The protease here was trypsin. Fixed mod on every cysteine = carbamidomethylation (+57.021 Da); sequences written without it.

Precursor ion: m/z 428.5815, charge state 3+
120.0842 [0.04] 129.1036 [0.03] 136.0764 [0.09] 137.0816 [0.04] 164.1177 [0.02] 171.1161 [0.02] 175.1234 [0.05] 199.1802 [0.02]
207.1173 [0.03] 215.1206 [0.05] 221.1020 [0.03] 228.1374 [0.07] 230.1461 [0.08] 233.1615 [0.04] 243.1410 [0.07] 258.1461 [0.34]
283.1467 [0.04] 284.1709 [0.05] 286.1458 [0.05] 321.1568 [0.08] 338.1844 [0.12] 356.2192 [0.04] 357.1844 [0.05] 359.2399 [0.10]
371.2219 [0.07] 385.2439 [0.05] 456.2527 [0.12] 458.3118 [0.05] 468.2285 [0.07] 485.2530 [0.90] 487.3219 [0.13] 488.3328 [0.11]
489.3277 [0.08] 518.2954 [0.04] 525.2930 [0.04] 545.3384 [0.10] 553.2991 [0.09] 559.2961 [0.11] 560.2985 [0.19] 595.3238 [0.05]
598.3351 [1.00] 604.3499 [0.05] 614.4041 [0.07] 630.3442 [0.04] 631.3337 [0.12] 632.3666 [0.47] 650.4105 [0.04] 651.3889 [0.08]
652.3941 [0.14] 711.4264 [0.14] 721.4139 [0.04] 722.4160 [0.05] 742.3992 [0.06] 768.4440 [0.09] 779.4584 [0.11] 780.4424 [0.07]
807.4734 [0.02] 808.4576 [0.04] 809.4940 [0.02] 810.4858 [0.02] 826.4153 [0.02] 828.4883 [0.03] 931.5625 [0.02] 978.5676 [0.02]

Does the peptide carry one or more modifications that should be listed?
No modification to report.

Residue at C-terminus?
Arginine [R].

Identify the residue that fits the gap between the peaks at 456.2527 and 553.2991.
A residue mass of 97.0528, that of proline (P), matches the observed gap of 97.0464.

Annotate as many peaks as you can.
[(359.2399, "y3 +ALR"), (458.3118, "y4 +V"), (545.3384, "y5 +S"), (632.3666, "y6 +S"), (828.4883, "y8 +PV"), (171.1161, "b2 +VA"), (456.2527, "b5 +VDA"), (553.2991, "b6 +P"), (826.4153, "b9 +VSS"), (810.4858, "y8-H2O")]

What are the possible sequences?
VAVDAPVSSVALR
Assignment confidence: almost certain, 99%
Other possibilities: nothing close

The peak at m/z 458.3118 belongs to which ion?
Ion: y4. m/z: 458.3118. Corresponds to the last 4 residues (VALR), charge 1+.

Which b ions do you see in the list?
b2, b5, b6 and b9.